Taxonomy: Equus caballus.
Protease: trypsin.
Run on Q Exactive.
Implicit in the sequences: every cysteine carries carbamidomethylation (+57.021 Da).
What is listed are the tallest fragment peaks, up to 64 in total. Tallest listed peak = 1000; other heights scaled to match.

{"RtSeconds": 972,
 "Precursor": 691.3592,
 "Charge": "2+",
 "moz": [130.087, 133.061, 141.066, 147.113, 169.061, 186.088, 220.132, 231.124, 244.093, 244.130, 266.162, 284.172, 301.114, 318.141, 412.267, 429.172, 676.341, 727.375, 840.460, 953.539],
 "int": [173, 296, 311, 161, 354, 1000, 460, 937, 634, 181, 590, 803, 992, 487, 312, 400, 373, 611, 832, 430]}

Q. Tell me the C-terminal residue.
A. Lysine, symbol K.

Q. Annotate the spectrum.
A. y_1 +K = 147.11; y_2 +H = 284.17; y_3 +K = 412.27; y_6 +AED = 727.38; y_7 +L = 840.46; y_8 +I = 953.54; b_2 +AN = 186.09; b_3 +D = 301.11; b_4 +Q = 429.17; y_1-NH3 = 130.09; y_2-H2O = 266.16; b_2-NH3 = 169.06; DQ internal = 244.09; DK internal = 244.13

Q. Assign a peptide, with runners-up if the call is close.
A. ANDQILAEDKHK - almost certain

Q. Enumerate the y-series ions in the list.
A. y1, y2, y3, y6, y7 and y8.

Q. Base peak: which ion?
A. At m/z 186.088 the ion is b_2, which denotes the first 2 residues (AN), charge 1+.

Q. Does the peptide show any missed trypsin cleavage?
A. Yes, 1; the enzyme did not cut after K10.

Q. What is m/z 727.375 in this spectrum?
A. mz=727.375; ion=y_6; description=the last 6 residues (AEDKHK), charge 1+